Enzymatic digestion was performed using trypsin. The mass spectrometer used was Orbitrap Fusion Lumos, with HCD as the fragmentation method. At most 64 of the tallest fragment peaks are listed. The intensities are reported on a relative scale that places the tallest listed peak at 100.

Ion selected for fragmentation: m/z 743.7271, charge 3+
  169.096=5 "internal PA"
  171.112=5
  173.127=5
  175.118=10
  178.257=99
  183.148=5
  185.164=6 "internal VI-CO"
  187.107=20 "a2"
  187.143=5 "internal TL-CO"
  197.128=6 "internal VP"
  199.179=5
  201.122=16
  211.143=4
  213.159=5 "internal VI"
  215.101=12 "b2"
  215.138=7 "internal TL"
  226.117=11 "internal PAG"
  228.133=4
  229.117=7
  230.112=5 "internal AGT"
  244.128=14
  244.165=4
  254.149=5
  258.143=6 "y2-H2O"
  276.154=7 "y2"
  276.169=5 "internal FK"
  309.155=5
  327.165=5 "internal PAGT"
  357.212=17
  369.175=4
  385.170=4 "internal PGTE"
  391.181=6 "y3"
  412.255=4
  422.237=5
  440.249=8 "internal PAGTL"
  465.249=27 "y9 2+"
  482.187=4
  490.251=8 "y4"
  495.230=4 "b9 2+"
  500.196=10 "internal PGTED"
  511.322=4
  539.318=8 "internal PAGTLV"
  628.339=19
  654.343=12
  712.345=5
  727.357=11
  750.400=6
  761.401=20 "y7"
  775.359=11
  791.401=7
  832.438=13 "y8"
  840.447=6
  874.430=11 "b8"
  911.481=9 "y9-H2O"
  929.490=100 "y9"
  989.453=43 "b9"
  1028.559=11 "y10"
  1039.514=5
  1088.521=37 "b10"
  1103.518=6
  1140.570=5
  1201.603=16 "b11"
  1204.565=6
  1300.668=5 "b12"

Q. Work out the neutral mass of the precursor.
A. 2228.159 Da, which is the difference m/z − 1.00728 multiplied by 3.

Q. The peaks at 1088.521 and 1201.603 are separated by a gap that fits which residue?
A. Peak-to-peak difference 113.082; matches leucine or isoleucine (L/I), residue mass 113.084.

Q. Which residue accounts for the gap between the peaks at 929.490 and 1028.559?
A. Peak-to-peak difference 99.069; matches valine (V), residue mass 99.068.

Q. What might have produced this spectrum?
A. DVFKPGTEDVIVPAGTLVDEK
Confidence: 99%

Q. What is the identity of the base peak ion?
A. The identity of the m/z 929.490 peak is y9: the last 9 residues (PAGTLVDEK), charge 1+.